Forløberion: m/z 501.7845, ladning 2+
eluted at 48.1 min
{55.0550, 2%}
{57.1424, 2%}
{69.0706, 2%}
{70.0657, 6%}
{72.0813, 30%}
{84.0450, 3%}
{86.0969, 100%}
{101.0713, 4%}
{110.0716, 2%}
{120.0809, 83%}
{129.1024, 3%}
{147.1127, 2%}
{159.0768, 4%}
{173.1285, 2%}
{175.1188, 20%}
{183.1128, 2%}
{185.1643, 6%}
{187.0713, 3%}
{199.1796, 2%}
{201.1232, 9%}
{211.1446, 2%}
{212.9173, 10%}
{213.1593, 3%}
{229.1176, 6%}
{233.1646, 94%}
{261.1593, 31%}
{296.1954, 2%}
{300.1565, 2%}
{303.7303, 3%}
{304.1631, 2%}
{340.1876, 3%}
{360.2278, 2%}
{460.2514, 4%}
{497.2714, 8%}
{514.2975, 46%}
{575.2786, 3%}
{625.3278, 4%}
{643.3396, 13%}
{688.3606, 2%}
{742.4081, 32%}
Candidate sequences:
1. FIVEPLER (firm)
Mods: none; Elemental formula: C47H75N11O13; Calculated monoisotopic mass: 1001.5546 Da; Matched intensity: 90%; Cleavages seen: 5 of 7; Protein's organism: Fructobacillus tropaeoli; Observed mass: 1001.554 Da; Residues whose order the peaks leave open: F1-I2, P5-L6
Annotated peaks:
{55.0550, 2%} none
{57.1424, 2%} none
{69.0706, 2%} none
{70.0657, 6%} imm(P)
{72.0813, 30%} imm(V)
{84.0450, 3%} imm(E-H2O)
{86.0969, 100%} imm(L/I)
{101.0713, 4%} none
{110.0716, 2%} none
{120.0809, 83%} imm(F)
{129.1024, 3%} none
{147.1127, 2%} none
{159.0768, 4%} none
{173.1285, 2%} none
{175.1188, 20%} y1
{183.1128, 2%} none
{185.1643, 6%} IV-CO internal
{187.0713, 3%} none
{199.1796, 2%} none
{201.1232, 9%} VE-CO internal
{211.1446, 2%} PL internal
{212.9173, 10%} none
{213.1593, 3%} IV internal
{229.1176, 6%} VE internal
{233.1646, 94%} a2
{261.1593, 31%} b2
{296.1954, 2%} none
{300.1565, 2%} none
{303.7303, 3%} none
{304.1631, 2%} y2
{340.1876, 3%} EPL internal
{360.2278, 2%} b3
{460.2514, 4%} none
{497.2714, 8%} y4-NH3
{514.2975, 46%} y4
{575.2786, 3%} none
{625.3278, 4%} y5-H2O
{643.3396, 13%} y5
{688.3606, 2%} none
{742.4081, 32%} y6

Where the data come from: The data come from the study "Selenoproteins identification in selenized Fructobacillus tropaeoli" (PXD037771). The sample was obtained from Fructobacillus tropaeoli. Sample conditions: strain: CRL 2034; material: cell-free extract; medium: MRSf; time: 24 h growth; extract: size-exclusion chromatography selenium peak fraction, trypsin digest. Proteins were proteolysed with trypsin. MS2 spectra: HCD, acquired on Q Exactive HF.